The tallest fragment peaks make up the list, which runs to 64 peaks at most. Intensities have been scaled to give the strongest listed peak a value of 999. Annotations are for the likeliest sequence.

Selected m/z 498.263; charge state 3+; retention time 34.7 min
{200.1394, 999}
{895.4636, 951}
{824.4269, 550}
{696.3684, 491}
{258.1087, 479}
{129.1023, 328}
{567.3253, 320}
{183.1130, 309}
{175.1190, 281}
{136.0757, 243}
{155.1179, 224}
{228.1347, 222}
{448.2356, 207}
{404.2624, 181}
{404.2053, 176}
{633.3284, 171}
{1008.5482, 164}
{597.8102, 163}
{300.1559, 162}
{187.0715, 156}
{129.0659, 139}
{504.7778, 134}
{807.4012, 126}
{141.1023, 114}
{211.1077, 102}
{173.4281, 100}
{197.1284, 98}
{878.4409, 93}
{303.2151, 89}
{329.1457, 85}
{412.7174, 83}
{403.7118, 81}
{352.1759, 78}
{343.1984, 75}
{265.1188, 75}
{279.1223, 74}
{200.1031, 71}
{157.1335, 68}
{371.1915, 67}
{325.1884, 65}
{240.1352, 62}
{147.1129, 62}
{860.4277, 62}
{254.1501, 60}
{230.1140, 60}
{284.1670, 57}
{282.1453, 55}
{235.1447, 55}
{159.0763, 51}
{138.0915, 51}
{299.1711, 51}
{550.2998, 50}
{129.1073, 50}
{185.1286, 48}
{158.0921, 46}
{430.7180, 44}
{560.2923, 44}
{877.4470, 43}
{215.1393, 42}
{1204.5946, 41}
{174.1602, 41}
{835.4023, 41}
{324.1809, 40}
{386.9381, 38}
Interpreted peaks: a2 (200.1394), y7 (895.4636), y6 (824.4269), y5 (696.3684), QE internal (258.1087), y4 (567.3253), y1 (175.1190), imm. Y (136.0757), b2 (228.1347), y7++ (448.2356), y3 (404.2624), y6-NH3++ (404.2053), y11++ (633.3284), y8 (1008.5482), y10++ (597.8102), GEI internal (300.1559), GE internal (187.0715), AG internal (129.0659), y8++ (504.7778), y6-NH3 (807.4012), b2-NH3 (211.1077), y7-NH3 (878.4409), y2 (303.2151), AQE internal (329.1457), y6++ (412.7174), y6-H2O++ (403.7118), YT internal (265.1188), AQ internal (200.1031), LA-CO internal (157.1335), LAGE internal (371.1915), QE-CO internal (230.1140), y4++ (284.1670), b3-NH3 (282.1453), GE-CO internal (159.0763), b3 (299.1711), y4-NH3 (550.2998), LA internal (185.1286), y1-NH3 (158.0921), y9-H2O++ (560.2923), y7-H2O (877.4470)
Leading candidate: NLAGEIAQEYTKR
Match probability: 99%
Modifications: none | Monoisotopic mass: 1491.7682 Da | Intensity explained: 78% | Backbone bonds with an ion: 10 of 12 | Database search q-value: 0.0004 | Residues the ladder does not order: N1-L2, G4-E5

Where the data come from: Proteins were proteolysed with trypsin. The fragmentation method was HCD, and the measurements were made on Orbitrap Fusion.